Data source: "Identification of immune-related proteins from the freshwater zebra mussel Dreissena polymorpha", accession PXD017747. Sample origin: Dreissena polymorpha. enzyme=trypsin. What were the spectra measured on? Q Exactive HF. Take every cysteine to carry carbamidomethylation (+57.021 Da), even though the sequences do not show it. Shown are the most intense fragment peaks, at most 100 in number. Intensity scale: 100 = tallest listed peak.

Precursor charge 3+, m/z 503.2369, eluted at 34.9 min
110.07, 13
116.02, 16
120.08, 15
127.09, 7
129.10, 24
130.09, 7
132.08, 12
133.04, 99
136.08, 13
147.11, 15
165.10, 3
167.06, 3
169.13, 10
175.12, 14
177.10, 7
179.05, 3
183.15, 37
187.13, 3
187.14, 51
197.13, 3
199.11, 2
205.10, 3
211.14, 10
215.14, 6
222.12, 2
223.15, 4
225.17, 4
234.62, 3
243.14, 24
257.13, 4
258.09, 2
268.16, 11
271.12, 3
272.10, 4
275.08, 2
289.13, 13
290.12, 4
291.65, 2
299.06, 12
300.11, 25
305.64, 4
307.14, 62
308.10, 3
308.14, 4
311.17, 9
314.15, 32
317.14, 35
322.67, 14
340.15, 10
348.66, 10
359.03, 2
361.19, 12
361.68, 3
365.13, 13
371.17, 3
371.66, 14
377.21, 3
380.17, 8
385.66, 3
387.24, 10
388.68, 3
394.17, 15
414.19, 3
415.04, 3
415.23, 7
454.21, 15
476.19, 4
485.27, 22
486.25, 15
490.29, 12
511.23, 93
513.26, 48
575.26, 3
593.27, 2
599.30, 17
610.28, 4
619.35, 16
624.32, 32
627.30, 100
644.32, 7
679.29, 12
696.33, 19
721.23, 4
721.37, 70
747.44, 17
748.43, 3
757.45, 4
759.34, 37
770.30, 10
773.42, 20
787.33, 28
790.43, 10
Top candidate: CRPVNCPIGFCK (confident, 99%)
Chemical formula: C63H102N20O17S3
Calculated mass: 1506.6894 Da
Intensity explained: 69%
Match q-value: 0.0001
Observed mass: 1506.689 Da
Annotated peaks: y1 = 147.11 | y2 = 307.14 | y3 = 454.21 | y4 = 511.23 | y5 = 624.32 | y6 = 721.37 | y6++ = 361.19 | b2 = 317.14 | b3 = 414.19 | b4 = 513.26 | b4++ = 257.13 | b5 = 627.30 | b5++ = 314.15 | b6 = 787.33 | b6++ = 394.17 | y1-H2O = 129.10 | y1-NH3 = 130.09 | y2-H2O = 289.13 | y2-NH3 = 290.12 | b2-NH3 = 300.11 | b5-NH3 = 610.28 | b5-NH3++ = 305.64 | b6-NH3 = 770.30 | b6-NH3++ = 385.66 | a1 = 133.04 | a4 = 485.27 | a5 = 599.30 | a6 = 759.34 | internal-PV-CO = 169.13 | internal-GF-CO = 177.10 | internal-PI-CO = 183.15 | internal-PV = 197.13 | internal-GF = 205.10 | internal-PI = 211.14 | internal-CP = 258.09 | internal-PIG = 268.16 | internal-NC = 275.08 | internal-FC = 308.10 | internal-PVN = 311.17 | internal-GFC = 365.13 | internal-PIGF = 415.23 | internal-PIGFC = 575.26 | immonium F = 120.08